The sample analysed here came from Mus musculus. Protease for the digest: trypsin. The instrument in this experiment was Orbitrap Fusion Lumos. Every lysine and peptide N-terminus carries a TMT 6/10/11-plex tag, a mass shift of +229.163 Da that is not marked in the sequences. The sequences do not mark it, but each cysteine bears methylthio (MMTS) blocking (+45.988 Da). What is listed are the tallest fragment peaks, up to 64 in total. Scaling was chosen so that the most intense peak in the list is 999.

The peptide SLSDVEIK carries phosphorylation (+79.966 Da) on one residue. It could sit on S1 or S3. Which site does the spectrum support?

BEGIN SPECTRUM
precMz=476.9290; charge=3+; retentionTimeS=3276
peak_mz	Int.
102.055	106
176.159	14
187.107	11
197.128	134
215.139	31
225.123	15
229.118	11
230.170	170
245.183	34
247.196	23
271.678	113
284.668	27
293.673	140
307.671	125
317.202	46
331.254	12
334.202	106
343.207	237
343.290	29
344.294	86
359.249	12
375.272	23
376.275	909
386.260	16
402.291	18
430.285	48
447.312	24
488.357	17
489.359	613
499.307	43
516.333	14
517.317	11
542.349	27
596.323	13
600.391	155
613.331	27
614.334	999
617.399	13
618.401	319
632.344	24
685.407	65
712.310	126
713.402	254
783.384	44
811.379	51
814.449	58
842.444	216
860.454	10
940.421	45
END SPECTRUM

site: S3 | peptide: SLS[+79.9663]DVEIK. It is S3, and not S1, that fits b1+ at 317.202 and b2+ at 430.285.

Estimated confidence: 99%
Assignments: imm. E (102.06), internal VE (229.12), intact tag (230.17), y2++ (245.18), b1+ (317.20), y1-NH3+ (359.25), y1+ (376.28), a2+ (402.29), b2+ (430.29), y2+ (489.36), b3-H3PO4+ (499.31), y3-H2O+ (600.39), b4-H3PO4+ (614.33), y3+ (618.40), b4+ (712.31), b5-H3PO4+ (713.40), a5+ (783.38), b5+ (811.38), b6-H3PO4+ (842.44), b6+ (940.42)